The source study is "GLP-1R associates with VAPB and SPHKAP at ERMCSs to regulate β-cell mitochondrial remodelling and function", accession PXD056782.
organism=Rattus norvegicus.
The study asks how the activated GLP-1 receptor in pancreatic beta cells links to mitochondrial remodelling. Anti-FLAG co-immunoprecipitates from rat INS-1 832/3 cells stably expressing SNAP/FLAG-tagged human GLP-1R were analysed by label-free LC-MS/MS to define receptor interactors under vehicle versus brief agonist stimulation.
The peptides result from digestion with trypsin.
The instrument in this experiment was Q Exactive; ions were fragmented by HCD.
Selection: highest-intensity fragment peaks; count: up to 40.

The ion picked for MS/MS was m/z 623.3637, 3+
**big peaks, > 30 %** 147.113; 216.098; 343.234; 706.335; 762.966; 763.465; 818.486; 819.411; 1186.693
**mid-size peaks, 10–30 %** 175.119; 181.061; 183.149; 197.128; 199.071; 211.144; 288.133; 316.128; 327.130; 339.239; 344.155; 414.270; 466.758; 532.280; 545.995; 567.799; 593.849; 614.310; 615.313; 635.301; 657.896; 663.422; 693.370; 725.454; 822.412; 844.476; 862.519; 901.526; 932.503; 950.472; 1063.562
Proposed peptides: {"SQQPLKPQVHTPIAPVK": "very strong, 99%"}
Modifications: none; Formula: C85H142N24O23; Precursor error: +0.7 ppm; Matched intensity: 62%; Bonds covered: 9 of 16; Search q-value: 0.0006; Taxon: Rattus norvegicus; Order not shown by the fragments: S1-Q2, P4-L5, P7-V9, T11-I13, P15-V16
Peak identities: 147.113 [y1], 183.149 [int. PL-28], 197.128 [int. PV], 199.071 [b2-17], 211.144 [int. PL], 216.098 [b2], 327.130 [b3-17], 339.239 [int. PLK], 343.234 [y3], 344.155 [b3], 414.270 [y4], 593.849 [y11^2], 657.896 [y12^2], 663.422 [int. PLKPQV], 725.454 [y7], 762.966 [y14^2], 763.465 [y14^2 13C], 818.486 [y15-17^2], 862.519 [y8], 1186.693 [y11]